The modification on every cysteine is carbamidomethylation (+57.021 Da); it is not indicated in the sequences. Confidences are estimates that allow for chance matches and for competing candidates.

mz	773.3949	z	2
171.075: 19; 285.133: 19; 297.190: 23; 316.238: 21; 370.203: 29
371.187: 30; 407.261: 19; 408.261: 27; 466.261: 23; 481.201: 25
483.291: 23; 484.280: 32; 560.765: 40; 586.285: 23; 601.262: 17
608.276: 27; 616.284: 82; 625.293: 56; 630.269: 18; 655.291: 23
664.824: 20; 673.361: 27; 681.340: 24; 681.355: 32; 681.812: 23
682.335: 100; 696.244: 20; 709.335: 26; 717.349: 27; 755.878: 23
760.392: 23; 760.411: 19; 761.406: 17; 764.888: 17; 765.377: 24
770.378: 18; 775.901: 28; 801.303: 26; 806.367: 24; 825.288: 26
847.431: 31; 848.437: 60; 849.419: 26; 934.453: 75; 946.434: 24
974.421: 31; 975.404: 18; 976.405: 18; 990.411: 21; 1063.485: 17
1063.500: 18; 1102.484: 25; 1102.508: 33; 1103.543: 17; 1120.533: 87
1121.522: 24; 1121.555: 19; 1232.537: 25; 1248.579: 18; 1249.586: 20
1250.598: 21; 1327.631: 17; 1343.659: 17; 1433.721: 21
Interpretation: LALQGESSSEHFLK
Certainty: 99%
Elemental formula: C68H108N18O23
Calculated mass: 1544.7835 Da
Precursor mass error: -5.3 ppm
Bonds covered: 9 of 13
From protein: ADP-ribosylhydrolase ARH3 (ADPRS, Q9NX46)
Identified fragments:
* 285.13 = int. HF
* 407.26 = y3
* 408.26 = b4-H2O
* 466.26 = b5-NH3
* 483.29 = b5
* 560.77 = y10++
* 616.28 = y11-NH3++
* 673.36 = y5
* 681.34 = y12++
* 681.36 = b7-H2O
* 682.34 = b7-NH3
* 760.39 = y6
* 764.89 = p-NH3++
* 847.43 = y7
* 934.45 = y8
* 1063.50 = y9
* 1102.51 = y10-H2O
* 1120.53 = y10
* 1121.52 = b11-H2O
* 1248.58 = y11
* 1249.59 = y11 iso1
* 1250.60 = y11 iso2
* 1343.66 = y12-H2O

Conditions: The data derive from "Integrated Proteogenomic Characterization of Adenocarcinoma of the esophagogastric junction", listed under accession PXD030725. Sample from Homo sapiens. Sample conditions: material: esophagogastric junction tissue. Digest: trypsin. Spectra were acquired on autoflex.